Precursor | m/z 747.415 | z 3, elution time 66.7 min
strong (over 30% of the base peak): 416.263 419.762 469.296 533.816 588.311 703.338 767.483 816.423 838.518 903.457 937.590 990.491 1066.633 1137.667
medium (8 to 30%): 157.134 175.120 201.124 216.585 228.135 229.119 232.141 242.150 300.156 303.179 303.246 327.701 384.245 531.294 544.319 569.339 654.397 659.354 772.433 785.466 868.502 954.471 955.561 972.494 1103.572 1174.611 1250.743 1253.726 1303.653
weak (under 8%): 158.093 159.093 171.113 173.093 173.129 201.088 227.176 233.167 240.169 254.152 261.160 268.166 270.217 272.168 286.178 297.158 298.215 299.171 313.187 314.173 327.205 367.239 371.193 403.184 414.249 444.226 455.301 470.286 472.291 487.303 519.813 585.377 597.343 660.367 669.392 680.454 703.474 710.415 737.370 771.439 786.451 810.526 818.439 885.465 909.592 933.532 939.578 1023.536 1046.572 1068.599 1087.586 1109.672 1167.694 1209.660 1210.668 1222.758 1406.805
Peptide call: RAIEK[+56.0262]LAVEALSSLDGDLAGR (confidence 90%)
Mods: propionylation on K5 | Calculated monoisotopic mass: 2239.2172 Da | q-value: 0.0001 | Source protein: Creatine kinase B-type (CKB, P12277) | Protein's organism: Homo sapiens | Neutral mass: 2239.223 Da
Interpreted peaks: 990.491 -> y10; 838.518 -> b7; 703.338 -> y7; 1137.667 -> b10; 588.311 -> y6; 903.457 -> y9; 533.816 -> b9(2+); 419.762 -> b7(2+); 816.423 -> y8; 767.483 -> b6; 937.590 -> b8; 469.296 -> b8(2+); 416.263 -> y4; 1066.633 -> b9; 1103.572 -> y11; 175.120 -> y1; 569.339 -> b10(2+); 384.245 -> b6(2+); 1303.653 -> y13; 654.397 -> b5; 327.701 -> b5(2+); 300.156 -> internal AVE; 1174.611 -> y12; 232.141 -> y2; 229.119 -> internal VE; 201.124 -> internal LS; 303.179 -> y3; 242.150 -> internal LAG; 531.294 -> y5; 1250.743 -> b11; 1222.758 -> a11; 314.173 -> internal EK[+56.0262]; 669.392 -> b12(2+); 1109.672 -> a10; 171.113 -> internal AV; 1406.805 -> b13-18; 810.526 -> a7; 298.215 -> internal K[+56.0262]L; 909.592 -> a8; 270.217 -> internal K[+56.0262]L-28; 173.129 -> internal LS-28; 201.088 -> internal EA; 158.093 -> y1-17; 173.093 -> internal EA-28; 403.184 -> internal SSLD; 371.193 -> internal AVEA; 286.178 -> internal EK[+56.0262]-28

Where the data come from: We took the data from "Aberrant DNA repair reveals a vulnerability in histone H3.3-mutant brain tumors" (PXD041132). The analysed material came from Homo sapiens. Sample conditions: strain: U2OS; material: cells (histone gel bands from total extract). Proteolytic enzyme: trypsin. The spectra come from Q Exactive HF, and fragmentation was by HCD.